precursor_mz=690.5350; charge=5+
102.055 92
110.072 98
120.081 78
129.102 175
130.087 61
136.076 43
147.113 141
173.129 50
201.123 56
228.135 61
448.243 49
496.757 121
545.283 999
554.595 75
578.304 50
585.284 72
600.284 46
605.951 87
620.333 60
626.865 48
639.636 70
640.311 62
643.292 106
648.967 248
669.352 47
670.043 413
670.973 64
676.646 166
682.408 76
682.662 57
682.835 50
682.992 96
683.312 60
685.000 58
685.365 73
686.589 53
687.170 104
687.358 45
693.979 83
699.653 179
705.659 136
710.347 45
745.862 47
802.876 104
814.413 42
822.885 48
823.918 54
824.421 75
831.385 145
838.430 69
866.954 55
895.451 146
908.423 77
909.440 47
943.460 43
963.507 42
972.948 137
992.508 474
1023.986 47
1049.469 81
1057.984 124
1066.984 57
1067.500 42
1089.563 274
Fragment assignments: {"147.113": "y1 +K", "448.243": "y4 +TAE", "620.333": "y6 +TA", "838.430": "y8 +FA", "895.451": "y9 +G", "992.508": "y10 +P", "496.757": "y10++", "1089.563": "y11 +P", "545.283": "y11++", "710.347": "b13++", "745.862": "b14++ +A", "802.876": "b15++ +N", "831.385": "b16++ +G", "554.595": "b16+++", "908.423": "b18++ +PG", "605.951": "b18+++", "972.948": "b19++ +E", "648.967": "b19+++", "682.662": "b20+++ +T", "1066.984": "b21++ +S", "129.102": "y1-H2O", "130.087": "y1-NH3", "963.507": "b9-H2O", "822.885": "b16-NH3++", "1057.984": "b21-H2O++", "173.129": "int(LS-CO)", "201.123": "int(LS)", "228.135": "int(LN)", "102.055": "immonium E", "110.072": "immonium H", "120.081": "immonium F", "682.992": "b20+++ 13C"}
Top candidate: KPSPFLSHSGDHEANGPGETSLNPPGFATATAEK (confidence 0.90)
PTMs: none; Molecular formula: C150H226N42O52; Error: +1.6 ppm; Matched intensity: 63%; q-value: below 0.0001; Measured neutral mass: 3447.639 Da

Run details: Organism(s): Mus musculus. Experimental condition: strain: C57BL/10J; extract: SDS lysate, MED FASP LysC and trypsin digest. The protease here was trypsin. Fragmentation by HCD; spectra measured on Q Exactive HF.